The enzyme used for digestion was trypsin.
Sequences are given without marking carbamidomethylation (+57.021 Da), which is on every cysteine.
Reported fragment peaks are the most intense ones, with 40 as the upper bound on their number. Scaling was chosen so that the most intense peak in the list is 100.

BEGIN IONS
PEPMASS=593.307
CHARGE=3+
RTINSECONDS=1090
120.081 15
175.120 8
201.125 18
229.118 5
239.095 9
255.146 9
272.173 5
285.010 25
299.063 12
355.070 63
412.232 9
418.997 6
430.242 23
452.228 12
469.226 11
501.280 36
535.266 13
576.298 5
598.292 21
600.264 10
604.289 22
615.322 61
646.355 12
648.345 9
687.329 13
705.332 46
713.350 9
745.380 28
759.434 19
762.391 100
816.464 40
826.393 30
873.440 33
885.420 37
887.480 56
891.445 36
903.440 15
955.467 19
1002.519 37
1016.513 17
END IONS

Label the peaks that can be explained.
F immonium at 120.081, y1 at 175.120, y2-NH3 at 255.146, y2 at 272.173, y4-H2O at 412.232, y4 at 430.242, b8^2+ at 452.228, y5 at 501.280, a5 at 576.298, y6-NH3 at 598.292, b5 at 604.289, y6 at 615.322, b6-H2O at 687.329, b6 at 705.332, y7 at 762.391, b8-H2O at 885.420, b8 at 903.440, b9 at 1016.513

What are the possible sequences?
FFTHATPTLFNAGTPR
Posterior probability: 0.99

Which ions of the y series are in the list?
y1, y2, y4, y5, y6 and y7.

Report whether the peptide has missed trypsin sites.
Missed sites: 0.

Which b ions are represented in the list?
b5, b6, b8 and b9.

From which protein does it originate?
Ribonucleoside-diphosphate reductase (BN1205_013310, B9PYC5, Toxoplasma gondii), residues 254 to 269.